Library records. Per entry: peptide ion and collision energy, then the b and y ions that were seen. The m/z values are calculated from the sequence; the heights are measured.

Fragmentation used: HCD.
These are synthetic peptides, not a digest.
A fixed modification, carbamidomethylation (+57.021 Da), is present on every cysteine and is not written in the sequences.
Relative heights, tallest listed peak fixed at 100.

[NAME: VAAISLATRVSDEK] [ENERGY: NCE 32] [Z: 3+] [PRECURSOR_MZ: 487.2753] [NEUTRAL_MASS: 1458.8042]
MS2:
147.113|23 "y1", 171.113|79 "b2", 242.150|30 "b3", 276.155|63 "y2", 391.182|6 "y3", 417.719|1 "y7^2",
453.238|6 "y8^2", 478.214|7 "y4", 509.780|13 "y9^2", 553.296|83 "y10^2", 577.283|2 "y5", 609.838|50 "y11^2",
645.357|100 "y12^2", 680.875|71 "y13^2", 733.384|6 "y6", 834.432|23 "y7", 905.469|46 "y8", 1018.553|20 "y9",
1105.585|69 "y10"
END

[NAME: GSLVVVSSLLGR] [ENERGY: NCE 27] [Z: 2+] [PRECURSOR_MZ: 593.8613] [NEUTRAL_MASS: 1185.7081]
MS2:
175.119|5 "y1", 232.140|10 "y2", 258.145|35 "b3", 345.224|7 "y3", 357.213|35 "b4", 456.282|18 "b5",
458.309|6 "y4", 545.341|19 "y5", 555.350|5 "b6", 632.373|47 "y6", 642.382|2 "b7", 731.441|81 "y7",
830.509|100 "y8", 929.578|22 "y9"
END

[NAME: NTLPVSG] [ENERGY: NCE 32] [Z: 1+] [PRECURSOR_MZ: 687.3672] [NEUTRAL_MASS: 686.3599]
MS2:
163.071|4 "y2", 216.098|27 "b2", 262.140|6 "y3", 329.182|12 "b3", 359.193|100 "y4", 426.235|4 "b4",
472.277|11 "y5"
END